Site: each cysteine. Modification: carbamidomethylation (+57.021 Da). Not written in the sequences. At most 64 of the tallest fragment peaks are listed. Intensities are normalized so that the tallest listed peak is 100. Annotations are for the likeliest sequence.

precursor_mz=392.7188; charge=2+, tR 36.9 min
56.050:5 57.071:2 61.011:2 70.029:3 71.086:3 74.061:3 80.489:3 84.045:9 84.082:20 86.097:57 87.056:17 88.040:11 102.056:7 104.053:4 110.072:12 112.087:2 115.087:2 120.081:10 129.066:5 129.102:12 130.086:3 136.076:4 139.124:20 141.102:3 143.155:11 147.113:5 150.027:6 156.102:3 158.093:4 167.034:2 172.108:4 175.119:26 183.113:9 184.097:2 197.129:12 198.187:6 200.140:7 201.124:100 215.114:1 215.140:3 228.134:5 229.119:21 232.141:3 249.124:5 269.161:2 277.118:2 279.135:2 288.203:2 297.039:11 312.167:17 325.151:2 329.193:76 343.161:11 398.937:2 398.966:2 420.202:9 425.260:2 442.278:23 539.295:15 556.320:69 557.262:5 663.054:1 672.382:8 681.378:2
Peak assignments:
* 86.097 = imm L/I
* 87.056 = imm N
* 88.040 = a1
* 112.087 = imm R-NH3
* 158.093 = y1-NH3
* 175.119 = y1
* 200.140 = int LN-CO
* 201.124 = a2
* 215.114 = y2-NH3
* 228.134 = int LN
* 229.119 = b2
* 232.141 = y2
* 312.167 = y3-NH3
* 325.151 = b3-H2O
* 329.193 = y3
* 343.161 = b3
* 442.278 = y4
* 539.295 = y5-NH3
* 556.320 = y5
Best match: DLNIPGR (99%)
Modified residues: none | Molecular formula: C33H57N11O11 | Calculated mass: 783.4239 Da | Mass error: -1.1 ppm | Matched intensity: 66% | Bonds covered: 5 of 6 | Neutral mass: 783.423 Da

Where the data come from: Sample source (organism): Schistosoma mansoni. The sample: material: esophageal fragment; time: adult, 45 days after mouse infection. Digestion was done with trypsin.